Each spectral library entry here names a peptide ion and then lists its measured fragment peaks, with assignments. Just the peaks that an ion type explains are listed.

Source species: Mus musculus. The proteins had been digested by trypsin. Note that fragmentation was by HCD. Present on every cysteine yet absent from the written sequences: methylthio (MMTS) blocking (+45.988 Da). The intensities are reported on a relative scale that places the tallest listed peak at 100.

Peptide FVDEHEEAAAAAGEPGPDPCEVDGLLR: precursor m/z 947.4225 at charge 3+
[
    143.081 [3] int(AA)
    155.081 [13] int(PG)
    175.119 [13] y1
    213.087 [13] int(PD)
    270.108 [11] int(GPD)
    367.161 [49] int(PGPD)
    458.308 [29] y4
    524.253 [16] y9(2+)
    573.335 [5] y5
    628.274 [9] b5
    630.290 [8] y11(2+)
    658.805 [3] y12(2+)
    672.404 [10] y6
    707.328 [51] y13(2+)
    757.315 [14] b6
    801.443 [4] y7
    886.357 [14] b7
    950.444 [8] y8
    957.398 [19] b8
    1028.431 [33] b9
    1047.495 [100] y9
    1099.463 [32] b10
    1162.516 [6] y10
    1170.503 [21] b11
    1241.548 [9] b12
    1242.546 [12] y11-NH3
    1259.563 [13] y11
    1298.574 [4] b13
    1316.590 [4] y12
    1413.650 [43] y13
    1427.608 [15] b14
]
Estimated confidence: 99%

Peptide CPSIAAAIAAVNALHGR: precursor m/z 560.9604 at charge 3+
[
    143.082 [6] int(AA)
    157.134 [5] int(IA-CO)
    173.128 [11] int(SI-CO)
    185.092 [7] int(PS)
    185.129 [8] int(IA)
    201.123 [8] int(SI)
    214.119 [25] int(VN)
    219.062 [28] a2
    232.140 [20] y2
    247.057 [20] b2
    256.166 [16] int(IAA)
    272.161 [8] int(SIA)
    280.165 [7] int(PSI-H2O)
    285.156 [11] int(AVN)
    298.176 [6] int(PSI)
    316.078 [36] b3-H2O
    327.203 [23] int(IAAA)
    334.089 [28] b3
    334.186 [10] y6(2+)
    343.198 [5] int(SIAA)
    356.193 [7] int(AAVN)
    369.197 [30] y3
    383.720 [13] y7(2+)
    398.240 [13] int(VNAL)
    419.179 [9] a4
    419.238 [11] y8(2+)
    429.163 [14] b4-H2O
    447.173 [5] b4
    454.756 [26] y9(2+)
    482.283 [27] y4
    511.296 [50] y10(2+)
    518.210 [7] b5
    546.817 [24] y11(2+)
    553.320 [27] y5
    582.335 [31] y12(2+)
    589.247 [5] b6
    617.854 [52] y13(2+)
    642.274 [5] b7-H2O
    650.337 [5] y6-NH3
    660.284 [18] b7
    667.363 [92] y6
    674.396 [11] y14(2+)
    717.912 [18] y15(2+)
    766.432 [56] y7
    773.369 [12] b8
    837.469 [72] y8
    844.404 [12] b9
    891.480 [7] y9-NH3
    908.506 [100] y9
    915.443 [8] b10
    1021.590 [25] y10
    1092.627 [14] y11
    1163.665 [6] y12
]
Estimated confidence: 95%

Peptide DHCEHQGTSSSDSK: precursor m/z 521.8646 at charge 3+
[
    147.113 [17] y1
    216.134 [14] y2-H2O
    225.098 [20] a2
    234.145 [100] y2
    253.093 [62] b2
    334.599 [8] b5(2+)
    398.628 [29] b6(2+)
    402.090 [6] b3
    416.105 [7] int(HCE)
    427.140 [18] b7(2+)
    439.696 [25] y9-H2O(2+)
    468.657 [7] b8-H2O(2+)
    515.862 [37] parent-H2O(3+)
    531.133 [19] b4
    608.211 [7] b11(2+)
    610.266 [21] y6
    640.196 [12] a5
    656.250 [37] y12(2+)
    656.717 [16] b12-H2O(2+)
    665.724 [35] b12(2+)
    668.190 [30] b5
    711.317 [6] y7
    750.325 [14] y8-H2O
    768.336 [60] y8
    879.376 [6] y9-NH3
]
Estimated confidence: 99%

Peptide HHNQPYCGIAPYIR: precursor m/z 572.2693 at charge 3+
[
    84.045 [12] Q-NH3 immonium
    86.097 [99] L/I immonium
    101.071 [12] Q immonium
    110.072 [27] H immonium
    136.076 [20] Y immonium
    143.118 [10] int(GI-CO)
    171.113 [9] int(GI)
    175.119 [41] y1
    233.128 [35] int(PY-CO)
    242.150 [13] int(GIA)
    259.117 [57] b4(2+)
    261.124 [12] int(PY)
    266.150 [15] y4-NH3(2+)
    274.663 [26] y4(2+)
    275.124 [25] b2
    288.203 [9] y2
    307.643 [27] b5(2+)
    371.157 [9] b3-H2O
    380.166 [9] b6-H2O(2+)
    451.267 [13] y3
    463.672 [8] b7(2+)
    492.184 [12] b8(2+)
    517.226 [100] b4
    531.291 [10] y4-NH3
    548.318 [78] y4
    619.356 [62] y5
    732.437 [9] y6
    789.461 [47] y7
    938.457 [57] y8
    983.358 [18] b8
]
Estimated confidence: 99%

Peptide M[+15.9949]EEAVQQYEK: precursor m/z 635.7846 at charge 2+
[
    147.113 [33] y1
    213.087 [22] b2-CH4SO
    241.082 [7] int(EE-H2O)
    249.090 [51] a2
    257.124 [8] int(QQ)
    258.145 [27] y2-H2O
    259.074 [25] b2-H2O
    259.092 [12] int(EE)
    276.155 [47] y2
    277.085 [62] b2
    342.130 [33] b3-CH4SO
    388.116 [7] b3-H2O
    406.128 [59] b3
    413.167 [12] b4-CH4SO
    439.217 [36] y3
    477.165 [32] b4
    550.250 [14] y4-NH3
    567.274 [31] y4
    576.234 [8] b5
    603.785 [60] parent-CH4SO(2+)
    627.270 [16] parent-NH3(2+)
    677.325 [15] y5-H2O
    678.308 [27] y5-NH3
    695.336 [63] y5
    794.404 [63] y6
    865.441 [100] y7
    976.474 [17] y8-H2O
    994.483 [98] y8
    1105.515 [8] y9-H2O
    1123.526 [27] y9
]
Estimated confidence: 99%